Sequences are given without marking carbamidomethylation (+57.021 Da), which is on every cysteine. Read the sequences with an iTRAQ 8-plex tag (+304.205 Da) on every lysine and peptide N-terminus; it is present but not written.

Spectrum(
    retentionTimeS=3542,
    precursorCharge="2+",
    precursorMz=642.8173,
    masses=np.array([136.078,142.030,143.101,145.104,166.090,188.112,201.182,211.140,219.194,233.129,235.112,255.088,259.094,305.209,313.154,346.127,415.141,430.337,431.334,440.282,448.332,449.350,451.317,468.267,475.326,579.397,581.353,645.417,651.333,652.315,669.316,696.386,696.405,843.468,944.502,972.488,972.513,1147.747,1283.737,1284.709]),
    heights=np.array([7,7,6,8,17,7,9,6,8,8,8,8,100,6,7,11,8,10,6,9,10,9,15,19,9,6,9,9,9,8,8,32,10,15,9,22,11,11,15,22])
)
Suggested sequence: YLDFEFF
Assignment confidence: confident, 98%
Chemical formula: C58[13C]7H85N10[15N]O16; Calculated mass: 1283.6381 Da; Mass error: -14.0 ppm; Share of listed intensity explained: 26%; Cleavages seen: 5 of 6; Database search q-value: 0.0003; Protein: non-specific serine/threonine protein kinase (Ahy_A04g017801, A0A445DC30); Protein positions: 749-755; Order not fixed by the main ion series: none
Marked peaks: y2 313.154, b1 468.267, b2 581.353, b3 696.386, b4 843.468, b5 972.488, a1 440.282, a5 944.502, imm. Y 136.078, whole tag 305.209

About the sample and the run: Organism(s): Arachis hypogaea. Conditions of this sample: run type: fraction series; material: shell; extract: high-pH reversed-phase peptide fraction; itraq channels: mixed treatment conditions. The protease used was trypsin. Run on TripleTOF 5600.